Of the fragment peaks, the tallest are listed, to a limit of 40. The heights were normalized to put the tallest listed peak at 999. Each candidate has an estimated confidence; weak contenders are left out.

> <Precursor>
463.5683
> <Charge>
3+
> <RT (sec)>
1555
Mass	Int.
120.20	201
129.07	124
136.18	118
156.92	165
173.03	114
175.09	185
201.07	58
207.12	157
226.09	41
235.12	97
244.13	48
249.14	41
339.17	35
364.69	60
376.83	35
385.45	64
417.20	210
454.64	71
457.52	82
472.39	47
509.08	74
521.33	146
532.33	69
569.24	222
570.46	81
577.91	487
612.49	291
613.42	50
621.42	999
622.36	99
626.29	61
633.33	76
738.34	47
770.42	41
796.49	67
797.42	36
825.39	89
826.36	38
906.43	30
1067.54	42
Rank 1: FSIDRHTDLER
Probability correct: 0.99
Other possibilities: n/a
Mods: none
Mass error: -1.0 ppm
Bonds covered: 8 of 10
Protein's organism: Mus musculus
Precursor neutral mass: 1387.683 Da
Stretches of unproven order: D4-R5, L9-E10
Peak annotations: 621.42 = y10(2+); 577.91 = y9(2+); 612.49 = y10-H2O(2+); 569.24 = y9-NH3(2+) or y9-H2O(2+); 417.20 = y3; 120.20 = imm(F); 175.09 = y1; 207.12 = a2; 521.33 = y8(2+); 235.12 = b2; 457.52 = prec-H2O(3+); 633.33 = y5; 532.33 = y4; 738.34 = b6-H2O; 1067.54 = b9-H2O; 770.42 = y6; 376.83 = y6-H2O(2+)

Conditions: Species sampled: Mus musculus. The sample: strain: Swiss; material: brain synaptic membrane fraction; time: postnatal day 15. Digestion enzyme: trypsin. Which instrument and fragmentation? Orbitrap Fusion and HCD. Fragment tolerance: 0.5 m/z.